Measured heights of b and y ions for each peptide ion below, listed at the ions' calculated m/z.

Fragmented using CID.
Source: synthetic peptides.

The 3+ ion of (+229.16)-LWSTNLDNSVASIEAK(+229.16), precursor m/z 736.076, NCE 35
343.254 3 b1
345.223 1 y4++
376.276 58 y1
388.739 1 y5++
424.258 3 y6++
447.313 39 y2
473.792 47 y7++
529.334 1 b2
576.355 100 y3
616.366 3 b3
631.843 9 y10++
688.385 9 y11++
689.440 12 y4
717.413 18 b4
745.407 4 y12++
776.472 66 y5
795.930 11 y13++
831.456 7 b5
847.509 23 y6
944.540 4 b6
946.577 1 y7
1059.567 3 b7
1173.610 3 b8
1260.642 3 b9
1359.711 5 b10
1430.748 4 b11

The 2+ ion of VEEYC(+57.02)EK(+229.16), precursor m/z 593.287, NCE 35
229.118 31 b2
358.161 33 b3
376.276 72 y1
414.710 6 y4++
479.231 36 y5++
505.318 74 y2
521.224 31 b4
543.752 13 y6++
665.349 100 y3
681.255 19 b5
810.297 20 b6
828.412 63 y4
957.455 40 y5

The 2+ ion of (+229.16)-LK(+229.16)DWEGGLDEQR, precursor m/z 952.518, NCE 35
303.178 10 y2
343.254 2 b1
432.220 22 y3
547.247 2 y4
660.331 2 y5
679.398 1 b8++
700.512 10 b2
717.353 7 y6
736.911 17 b9++
774.374 34 y7
781.394 5 y11++
801.432 5 b10++
815.539 100 b3
865.462 10 b11++
903.417 4 y8
1001.618 6 b4
1089.496 83 y9
1130.661 28 b5
1187.682 5 b6
1204.523 7 y10
1244.704 2 b7
1357.788 4 b8
1472.815 42 b9
1561.781 5 y11
1601.858 12 b10
1729.916 6 b11

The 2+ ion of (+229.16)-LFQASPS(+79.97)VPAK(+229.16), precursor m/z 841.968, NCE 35
343.254 10 b1
376.276 28 y1
447.313 4 y2
490.323 12 b2
544.366 100 y3
597.310 1 y9++
618.381 17 b3
643.434 36 y4
670.844 2 y10++
689.418 26 b4
776.450 68 b5
810.432 96 y5
873.503 10 b6
907.485 14 y6
994.517 5 y7
1040.502 5 b7
1065.554 5 y8
1139.570 9 b8
1193.613 2 y9
1307.660 4 b10
1340.681 5 y10

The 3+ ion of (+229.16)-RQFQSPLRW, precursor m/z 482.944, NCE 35
386.271 40 b1
395.232 60 b4++
438.748 100 b5++
467.251 40 y7++
474.282 20 y3
543.817 100 b7++
571.335 100 y4
621.867 40 b8++
658.367 80 y5

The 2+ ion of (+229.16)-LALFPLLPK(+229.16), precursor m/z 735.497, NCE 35
343.254 14 b1
376.276 29 y1
398.778 5 y5++
414.291 36 b2
473.328 82 y2
527.375 41 b3
528.855 5 y7++
586.413 8 y3
674.444 100 b4
699.497 8 y4
771.497 1 b5
796.549 84 y5
884.581 16 b6
943.618 22 y6
997.665 31 b7
1056.702 8 y7
1127.739 6 y8

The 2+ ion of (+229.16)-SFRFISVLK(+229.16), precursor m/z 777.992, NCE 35
317.202 9 b1
376.276 93 y1
464.271 11 b2
484.282 3 b6++
489.360 65 y2
533.816 14 b7++
546.361 8 y7++
588.428 25 y3
590.358 19 b8++
620.372 86 b3
675.460 64 y4
767.440 8 b4
788.544 28 y5
880.524 26 b5
935.613 74 y6
967.556 15 b6
1066.625 43 b7
1091.714 4 y7
1179.709 100 b8
1238.782 5 y8

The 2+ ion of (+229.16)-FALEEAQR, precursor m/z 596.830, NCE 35
175.119 9 y1
252.132 2 y4++
303.178 2 y2
374.215 63 y3
377.239 28 b1
448.276 25 b2
503.257 54 y4
561.360 32 b3
632.300 12 y5
690.402 76 b4
745.384 20 y6
816.421 50 y7
819.445 100 b5
890.482 37 b6
1018.541 30 b7

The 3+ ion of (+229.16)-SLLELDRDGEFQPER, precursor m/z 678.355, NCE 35
317.202 6 b1
401.214 24 y3
403.196 2 y6++
430.286 13 b2
431.706 4 y7++
529.273 24 y4
543.370 24 b3
567.270 91 y9++
586.330 60 b8++
614.840 11 b9++
624.784 11 y10++
745.847 4 y12++
752.896 11 b11++
785.497 13 b5
802.389 21 y13++
805.384 3 y6
816.925 100 b12++
858.931 12 y14++
862.405 48 y7
865.452 6 b13++
900.524 60 b6
929.973 58 b14++
977.432 16 y8
1133.533 1 y9
1171.652 2 b8
1504.785 2 b11
1632.843 2 b12

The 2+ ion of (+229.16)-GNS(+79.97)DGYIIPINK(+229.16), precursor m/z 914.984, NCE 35
287.192 2 b1
376.276 29 y1
401.235 3 b2
490.319 9 y2
545.347 4 y7++
568.233 4 b3
573.858 3 y8++
603.403 7 y3
631.371 9 y9++
683.260 26 b4
700.456 100 y4
740.281 6 b5
771.892 9 y11++
813.540 35 y5
903.345 10 b6
926.624 11 y6
1016.429 18 b7
1089.687 6 y7
1129.513 48 b8
1146.708 35 y8
1226.566 3 b9
1261.735 8 y9
1339.650 3 b10
1453.693 8 b11

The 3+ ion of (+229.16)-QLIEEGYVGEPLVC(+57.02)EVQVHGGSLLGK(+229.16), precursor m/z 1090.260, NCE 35
330.236 5 y4++
358.229 5 b1
376.276 27 y1
433.297 30 y2
471.313 11 b2
499.303 8 y8++
546.381 19 y3
548.837 5 y9++
584.397 19 b3
612.867 11 y10++
659.465 14 y4
662.401 8 y11++
713.440 24 b4
746.497 32 y5
803.519 24 y6
806.938 19 y13++
842.482 19 b5
856.472 16 y14++
860.540 76 y7
899.504 16 b6
913.014 11 y15++
961.540 38 y16++
997.599 51 y8
1026.062 38 y17++
1054.572 100 y18++
1062.567 86 b7
1096.668 5 y9
1104.106 5 y19++
1161.635 49 b8
1185.638 8 y20++
1205.120 38 b19++
1214.149 5 y21++
1218.657 14 b9
1224.726 24 y10
1233.630 14 b20++
1262.141 3 b21++
1278.670 16 y22++
1305.657 19 b22++
1323.795 11 y11
1343.191 14 y23++
1347.699 57 b10
1362.199 14 b23++
1399.733 8 y24++
1418.741 30 b24++
1444.752 3 b11
1447.252 35 b25++
1452.837 5 y12
1456.276 11 y25++
1557.836 27 b12
1612.868 11 y13
1656.905 38 b13
1711.936 5 y14
1922.073 8 y16

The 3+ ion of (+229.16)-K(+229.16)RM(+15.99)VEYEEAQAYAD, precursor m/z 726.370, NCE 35
368.145 2 y3
705.894 5 b7++
770.416 6 b8++
805.934 12 b9++
869.964 36 b10++
896.363 3 y8
905.482 100 b11++
987.014 36 b12++
1022.532 2 b13++

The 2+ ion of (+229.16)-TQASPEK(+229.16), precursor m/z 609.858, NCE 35
331.218 30 b1
376.276 74 y1
444.753 5 y6++
459.276 58 b2
505.318 10 y2
530.314 83 b3
602.371 100 y3
617.346 50 b4
689.403 82 y4
714.398 4 b5
760.440 57 y5
843.441 46 b6
888.499 35 y6

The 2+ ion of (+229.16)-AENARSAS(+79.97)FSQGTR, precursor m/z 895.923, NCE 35
276.167 2 y2
301.207 5 b1
333.188 13 y3
430.250 31 b2
431.676 3 y7++
461.247 18 y4
544.293 18 b3
548.279 32 y5
615.330 10 b4
624.280 4 y11++
681.302 4 y12++
695.347 100 y6
729.832 22 b11++
745.823 7 y13++
771.431 47 b5
808.867 29 b13++
858.463 16 b6
862.345 23 y7
929.500 33 b7
933.383 3 y8
1020.415 18 y9
1096.499 5 b8
1176.516 6 y10
1243.567 5 b9
1247.553 9 y11
1330.599 1 b10
1361.596 19 y12
1458.658 11 b11
1490.638 2 y13
1515.679 3 b12
1616.727 5 b13